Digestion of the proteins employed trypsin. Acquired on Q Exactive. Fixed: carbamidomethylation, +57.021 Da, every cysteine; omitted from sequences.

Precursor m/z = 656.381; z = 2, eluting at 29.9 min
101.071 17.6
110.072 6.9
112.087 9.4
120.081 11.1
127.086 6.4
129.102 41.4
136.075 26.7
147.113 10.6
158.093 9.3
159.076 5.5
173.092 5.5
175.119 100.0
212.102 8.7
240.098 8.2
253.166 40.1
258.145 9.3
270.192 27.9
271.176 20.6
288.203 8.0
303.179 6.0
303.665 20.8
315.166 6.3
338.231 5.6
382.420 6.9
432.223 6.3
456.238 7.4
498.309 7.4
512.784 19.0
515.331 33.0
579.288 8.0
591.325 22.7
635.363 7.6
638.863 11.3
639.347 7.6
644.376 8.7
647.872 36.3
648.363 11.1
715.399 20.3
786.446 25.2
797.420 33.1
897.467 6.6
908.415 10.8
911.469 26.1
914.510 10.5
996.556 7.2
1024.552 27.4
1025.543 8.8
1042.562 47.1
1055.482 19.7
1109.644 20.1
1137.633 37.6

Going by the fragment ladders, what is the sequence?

The precursor has m/z 656.381 and charge 2+, which gives a neutral mass of 1310.747 Da.

Take water plus a proton (19.018) as the start and read the y series from the C-terminus:
y1 175.119: +156.101 = R
y2 288.203: +113.084 = L/I
y4 515.331: +227.128 = a gap consistent with A + R, or L/I + N, or Q + V
y5 644.376: +129.045 = E
y7 786.446: +142.070 = a mass that would fit A + A
y8 914.510: +128.064 = Q
y9 1042.562: +128.052 = Q
Gap from the last y ion to MH+: 269.19 = a gap consistent with L/I + R

b series, N-terminal residue first, counted from a proton (1.007):
b2 270.192: +269.185 = a gap consistent with L/I + R
b? 797.420: +527.228 = a gap of unknown composition
b? 911.469: +114.049 = N
b? 1024.552: +113.083 = L/I
b? 1137.633: +113.081 = L/I
Delta mass, final b ion to full peptide (MH+ minus water): 156.11 = R

That gives {269.185}QQ{142.070}ENLLR; these steps do not settle the rest. Read L as L or I.

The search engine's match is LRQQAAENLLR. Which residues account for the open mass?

269.185: LR, 269.185 by calculation
142.070: AA, 142.074 by calculation
Whole peptide: calculated 1310.742 Da, measured 1310.747.

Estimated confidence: 99%
Interpreted peaks:
ion	m/z
immonium Q	101.07
immonium R-17	112.09
y1-17	158.09
y1	175.12
b2-17	253.17
b2	270.19
y2-17	271.18
y2	288.20
b8(2+)	456.24
b9(2+)	512.78
y4	515.33
y10-17(2+)	591.33
y5	644.38
y7	786.45
b7	797.42
b8	911.47
y8	914.51
a9	996.56
b9	1024.55
y9-17	1025.54
y9	1042.56
a10	1109.64
b10	1137.63